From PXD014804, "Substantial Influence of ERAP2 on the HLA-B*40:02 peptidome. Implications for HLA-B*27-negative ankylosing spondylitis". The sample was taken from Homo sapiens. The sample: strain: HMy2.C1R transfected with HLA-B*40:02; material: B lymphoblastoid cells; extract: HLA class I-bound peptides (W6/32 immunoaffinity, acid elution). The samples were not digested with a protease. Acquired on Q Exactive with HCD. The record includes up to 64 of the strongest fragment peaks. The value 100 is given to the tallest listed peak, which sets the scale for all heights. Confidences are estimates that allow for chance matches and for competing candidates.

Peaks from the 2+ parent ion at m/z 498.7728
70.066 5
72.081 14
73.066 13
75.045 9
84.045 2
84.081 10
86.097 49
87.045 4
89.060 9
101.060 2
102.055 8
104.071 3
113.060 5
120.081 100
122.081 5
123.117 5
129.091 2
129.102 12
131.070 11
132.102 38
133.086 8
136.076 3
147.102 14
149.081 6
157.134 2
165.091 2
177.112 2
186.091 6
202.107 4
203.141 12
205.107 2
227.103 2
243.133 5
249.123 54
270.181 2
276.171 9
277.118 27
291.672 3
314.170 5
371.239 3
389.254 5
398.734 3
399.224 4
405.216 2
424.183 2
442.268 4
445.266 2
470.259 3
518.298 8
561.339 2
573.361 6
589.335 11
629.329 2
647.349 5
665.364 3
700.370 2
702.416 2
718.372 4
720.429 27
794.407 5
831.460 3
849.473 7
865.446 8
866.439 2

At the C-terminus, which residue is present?
Leucine or isoleucine (L/I)

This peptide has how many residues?
8 residues.

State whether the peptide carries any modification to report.
No, none to report.

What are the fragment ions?
y1 +L = 132.102, y2 +A = 203.141, y4 +LE = 445.266, y5 +K = 573.361, y6 +F = 720.429, y7 +E = 849.473, b2 +FE = 277.118, b3 +F = 424.183, b5 +KL = 665.364, b6 +E = 794.407, b7 +A = 865.446, y3-H2O = 314.170, y6-H2O = 702.416, y7-H2O = 831.460, b5-H2O = 647.349, a2 = 249.123, int. LE = 243.133, int. FK = 276.171, int. FKL = 389.254, int. EFK = 405.216, int. KLEA = 442.268, int. EFKL = 518.298, imm E-H2O = 84.045, imm K-NH3 = 84.081, imm L/I = 86.097, imm E = 102.055, imm F = 120.081

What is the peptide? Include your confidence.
{"FEFKLEAL": "99%"}

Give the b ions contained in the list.
b2, b3, b5, b6 and b7.